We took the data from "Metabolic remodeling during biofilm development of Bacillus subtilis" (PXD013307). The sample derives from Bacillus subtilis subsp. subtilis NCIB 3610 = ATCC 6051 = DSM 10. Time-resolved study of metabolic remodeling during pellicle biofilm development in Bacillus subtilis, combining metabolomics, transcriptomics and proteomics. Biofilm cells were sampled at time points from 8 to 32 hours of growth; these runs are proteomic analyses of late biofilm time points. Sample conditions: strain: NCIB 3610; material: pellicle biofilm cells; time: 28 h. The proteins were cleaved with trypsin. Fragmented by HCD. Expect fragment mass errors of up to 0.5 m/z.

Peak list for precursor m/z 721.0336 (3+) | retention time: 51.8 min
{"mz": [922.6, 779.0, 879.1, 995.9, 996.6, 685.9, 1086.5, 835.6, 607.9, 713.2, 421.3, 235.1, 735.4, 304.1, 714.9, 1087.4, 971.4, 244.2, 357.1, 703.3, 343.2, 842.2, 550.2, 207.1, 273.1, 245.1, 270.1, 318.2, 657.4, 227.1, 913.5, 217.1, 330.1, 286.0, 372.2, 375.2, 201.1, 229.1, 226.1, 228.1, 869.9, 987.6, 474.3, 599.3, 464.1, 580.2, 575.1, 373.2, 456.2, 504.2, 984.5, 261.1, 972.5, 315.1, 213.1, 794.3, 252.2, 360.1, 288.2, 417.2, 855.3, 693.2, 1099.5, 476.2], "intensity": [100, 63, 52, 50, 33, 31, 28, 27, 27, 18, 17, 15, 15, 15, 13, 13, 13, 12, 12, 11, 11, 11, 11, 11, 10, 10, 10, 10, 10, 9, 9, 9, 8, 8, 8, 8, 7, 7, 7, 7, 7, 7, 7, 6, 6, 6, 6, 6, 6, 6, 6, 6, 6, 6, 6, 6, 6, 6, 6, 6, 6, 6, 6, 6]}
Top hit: GLFSSISVGVKDEEYEFVR (prob. 0.99)
Mods: none | Formula: C98H149N23O32 | Calculated mass: 2160.0739 Da | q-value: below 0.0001 | Source protein: GMP reductase (guaC, O05269) | Location: 85-103 | Taxon: Bacillus subtilis
Marked peaks:
922.6 y(16)(2+)
779.0 y(13)(2+)
879.1 y(15)(2+)
995.9 y(17)(2+)
685.9 y(11)(2+)
1086.5 y(8)
835.6 y(14)(2+)
607.9 y(9)(2+)
713.2 y(5)
421.3 y(3)
735.4 y(12)(2+)
1087.4 y(8)+i
971.4 y(7)
357.1 y(5)(2+)
842.2 y(6)
550.2 y(4)
318.2 b(3)
657.4 y(10)(2+)
913.5 y(16)-H2O(2+)
972.5 y(7)+i